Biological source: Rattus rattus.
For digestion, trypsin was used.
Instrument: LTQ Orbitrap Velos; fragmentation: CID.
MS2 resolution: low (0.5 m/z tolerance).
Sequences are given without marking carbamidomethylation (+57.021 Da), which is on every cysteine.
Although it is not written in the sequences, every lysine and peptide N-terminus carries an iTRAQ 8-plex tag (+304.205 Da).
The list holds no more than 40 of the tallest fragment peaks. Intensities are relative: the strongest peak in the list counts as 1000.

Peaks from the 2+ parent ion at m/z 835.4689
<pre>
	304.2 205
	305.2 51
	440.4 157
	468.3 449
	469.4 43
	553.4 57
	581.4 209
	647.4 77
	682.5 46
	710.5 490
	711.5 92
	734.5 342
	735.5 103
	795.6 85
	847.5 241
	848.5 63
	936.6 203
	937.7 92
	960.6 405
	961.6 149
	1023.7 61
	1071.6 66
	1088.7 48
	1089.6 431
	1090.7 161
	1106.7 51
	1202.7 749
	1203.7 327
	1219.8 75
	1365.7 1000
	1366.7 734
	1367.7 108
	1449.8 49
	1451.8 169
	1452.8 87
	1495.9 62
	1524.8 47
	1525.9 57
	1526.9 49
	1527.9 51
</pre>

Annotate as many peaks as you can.
304.2 = y(2), 647.4 = y(5), 734.5 = y(6), 847.5 = y(7), 960.6 = y(8), 1089.6 = y(9), 1202.7 = y(10), 468.3 = b(1), 581.4 = b(2), 710.5 = b(3), 936.6 = b(5), 1023.7 = b(6), 1495.9 = b(10), 1071.6 = y(9)-H2O, 1106.7 = b(7)-H2O, 1219.8 = b(8)-H2O, 440.4 = a(1), 553.4 = a(2), 682.5 = a(3), 795.6 = a(4), 469.4 = b(1) isotope, 711.5 = b(3) isotope, 735.5 = y(6) isotope, 848.5 = y(7) isotope, 937.7 = b(5) isotope, 961.6 = y(8) isotope, 1090.7 = y(9) isotope, 1203.7 = y(10) isotope

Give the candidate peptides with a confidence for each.
YLELISTIEER (firm, 99%)

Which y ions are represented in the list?
y2, y5, y6, y7, y8, y9 and y10.

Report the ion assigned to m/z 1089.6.
The m/z 1089.6 peak is y(9), meaning the last 9 residues (ELISTIEER), charge 1+.